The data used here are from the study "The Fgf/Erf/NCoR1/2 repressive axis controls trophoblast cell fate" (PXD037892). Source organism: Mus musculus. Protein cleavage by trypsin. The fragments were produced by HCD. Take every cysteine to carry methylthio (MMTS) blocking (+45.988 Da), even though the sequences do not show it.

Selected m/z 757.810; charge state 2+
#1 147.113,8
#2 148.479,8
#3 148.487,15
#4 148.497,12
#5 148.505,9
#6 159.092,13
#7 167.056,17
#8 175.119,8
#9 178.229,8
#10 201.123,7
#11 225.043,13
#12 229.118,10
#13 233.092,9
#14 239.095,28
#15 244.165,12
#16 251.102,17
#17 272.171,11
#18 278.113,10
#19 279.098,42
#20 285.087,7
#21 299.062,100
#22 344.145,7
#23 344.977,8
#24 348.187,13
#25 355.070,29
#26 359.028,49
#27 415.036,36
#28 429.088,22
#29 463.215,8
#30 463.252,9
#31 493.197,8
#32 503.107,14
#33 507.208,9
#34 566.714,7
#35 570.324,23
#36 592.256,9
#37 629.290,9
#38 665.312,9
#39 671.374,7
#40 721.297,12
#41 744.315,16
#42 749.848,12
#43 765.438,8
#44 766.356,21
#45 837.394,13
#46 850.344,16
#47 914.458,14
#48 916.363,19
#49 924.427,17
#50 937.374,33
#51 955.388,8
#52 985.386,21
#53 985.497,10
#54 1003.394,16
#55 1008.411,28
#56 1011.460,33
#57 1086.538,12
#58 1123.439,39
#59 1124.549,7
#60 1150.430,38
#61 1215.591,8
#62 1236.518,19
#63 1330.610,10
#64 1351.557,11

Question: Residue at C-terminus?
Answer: Lysine (K).

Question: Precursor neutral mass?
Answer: The calculation (m/z − 1.00728) × 2 returns 1513.605 Da.

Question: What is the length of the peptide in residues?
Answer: 13 residues long.

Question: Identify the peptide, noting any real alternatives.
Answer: YN(deam)LDASEEEDSNK
P(correct): 0.98

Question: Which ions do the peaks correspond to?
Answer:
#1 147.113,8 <y1>
#2 148.479,8 <n/a>
#3 148.487,15 <n/a>
#4 148.497,12 <n/a>
#5 148.505,9 <n/a>
#6 159.092,13 <n/a>
#7 167.056,17 <n/a>
#8 175.119,8 <n/a>
#9 178.229,8 <n/a>
#10 201.123,7 <n/a>
#11 225.043,13 <n/a>
#12 229.118,10 <n/a>
#13 233.092,9 <n/a>
#14 239.095,28 <n/a>
#15 244.165,12 <n/a>
#16 251.102,17 <a2>
#17 272.171,11 <n/a>
#18 278.113,10 <n/a>
#19 279.098,42 <b2>
#20 285.087,7 <n/a>
#21 299.062,100 <n/a>
#22 344.145,7 <N(deam)LD internal>
#23 344.977,8 <n/a>
#24 348.187,13 <y3>
#25 355.070,29 <n/a>
#26 359.028,49 <n/a>
#27 415.036,36 <n/a>
#28 429.088,22 <n/a>
#29 463.215,8 <y4>
#30 463.252,9 <n/a>
#31 493.197,8 <n/a>
#32 503.107,14 <n/a>
#33 507.208,9 <b4>
#34 566.714,7 <n/a>
#35 570.324,23 <n/a>
#36 592.256,9 <y5>
#37 629.290,9 <n/a>
#38 665.312,9 <n/a>
#39 671.374,7 <n/a>
#40 721.297,12 <y6>
#41 744.315,16 <n/a>
#42 749.848,12 <n/a>
#43 765.438,8 <n/a>
#44 766.356,21 <n/a>
#45 837.394,13 <n/a>
#46 850.344,16 <y7>
#47 914.458,14 <n/a>
#48 916.363,19 <n/a>
#49 924.427,17 <n/a>
#50 937.374,33 <y8>
#51 955.388,8 <n/a>
#52 985.386,21 <n/a>
#53 985.497,10 <n/a>
#54 1003.394,16 <n/a>
#55 1008.411,28 <y9>
#56 1011.460,33 <n/a>
#57 1086.538,12 <n/a>
#58 1123.439,39 <y10>
#59 1124.549,7 <n/a>
#60 1150.430,38 <n/a>
#61 1215.591,8 <n/a>
#62 1236.518,19 <y11>
#63 1330.610,10 <n/a>
#64 1351.557,11 <y12>

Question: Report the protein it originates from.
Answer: Zinc finger Ran-binding domain-containing protein 2 (Zranb2, Q9R020), residues 183 to 195.

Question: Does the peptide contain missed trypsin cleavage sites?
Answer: None present.

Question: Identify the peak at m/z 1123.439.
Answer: It is y10 at m/z 1123.439: the last 10 residues (DASEEEDSNK), charge 1+.

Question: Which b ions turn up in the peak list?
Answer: b2 and b4.